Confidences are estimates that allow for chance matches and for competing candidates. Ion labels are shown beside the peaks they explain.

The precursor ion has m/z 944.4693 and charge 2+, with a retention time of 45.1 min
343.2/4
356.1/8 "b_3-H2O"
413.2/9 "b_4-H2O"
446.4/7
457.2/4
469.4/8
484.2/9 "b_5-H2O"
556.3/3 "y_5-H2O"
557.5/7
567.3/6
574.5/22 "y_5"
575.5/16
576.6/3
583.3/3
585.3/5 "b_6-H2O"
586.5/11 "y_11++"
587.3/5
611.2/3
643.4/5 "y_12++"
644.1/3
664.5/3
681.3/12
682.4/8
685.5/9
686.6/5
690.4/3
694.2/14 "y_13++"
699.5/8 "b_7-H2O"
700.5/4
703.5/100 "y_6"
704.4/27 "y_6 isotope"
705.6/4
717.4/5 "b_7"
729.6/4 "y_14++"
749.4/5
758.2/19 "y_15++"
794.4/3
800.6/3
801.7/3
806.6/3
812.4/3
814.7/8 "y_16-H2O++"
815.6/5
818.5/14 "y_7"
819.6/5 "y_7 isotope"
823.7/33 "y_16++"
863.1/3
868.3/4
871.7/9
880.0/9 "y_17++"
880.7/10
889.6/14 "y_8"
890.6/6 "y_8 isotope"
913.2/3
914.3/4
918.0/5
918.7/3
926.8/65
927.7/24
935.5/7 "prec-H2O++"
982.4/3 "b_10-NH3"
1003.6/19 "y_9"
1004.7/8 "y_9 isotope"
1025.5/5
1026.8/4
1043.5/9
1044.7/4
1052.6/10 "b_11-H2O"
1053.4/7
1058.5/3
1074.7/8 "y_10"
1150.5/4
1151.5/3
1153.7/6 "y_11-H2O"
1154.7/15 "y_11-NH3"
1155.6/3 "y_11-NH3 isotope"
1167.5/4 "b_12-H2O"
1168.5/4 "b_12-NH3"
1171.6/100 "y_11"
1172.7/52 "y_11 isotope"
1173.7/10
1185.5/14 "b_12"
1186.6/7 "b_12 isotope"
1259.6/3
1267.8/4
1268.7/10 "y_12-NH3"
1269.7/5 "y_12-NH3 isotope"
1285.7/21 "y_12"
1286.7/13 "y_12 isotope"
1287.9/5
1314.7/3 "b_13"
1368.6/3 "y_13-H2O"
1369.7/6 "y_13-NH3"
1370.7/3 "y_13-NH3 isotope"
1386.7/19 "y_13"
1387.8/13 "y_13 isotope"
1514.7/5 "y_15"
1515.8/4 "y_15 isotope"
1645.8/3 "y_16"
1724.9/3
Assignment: EIMGATNPANADEGTIRK (0.99)
Modified residues: none
Calculated mass: 1886.9156 Da
Organism: Rhizobium leguminosarum
Observed mass: 1886.924 Da
Order not fixed by the main ion series: G14-K18

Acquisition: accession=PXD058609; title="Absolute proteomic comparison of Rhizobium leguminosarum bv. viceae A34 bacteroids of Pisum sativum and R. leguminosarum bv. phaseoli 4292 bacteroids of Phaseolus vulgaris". Bacteroids purified from nodules, proteins acetone-precipitated, reduced, alkylated, digested with trypsin/Lys-C, spiked with Hi3 Phos B standard; nanoACQUITY UPLC 100 min gradient, LTQ-Orbitrap. Conditions of this sample: material: root nodule bacteroids. The digestion used trypsin. Note that the data were acquired on LTQ Orbitrap with CID fragmentation. Low-resolution MS/MS; allow 0.5 m/z on fragment masses.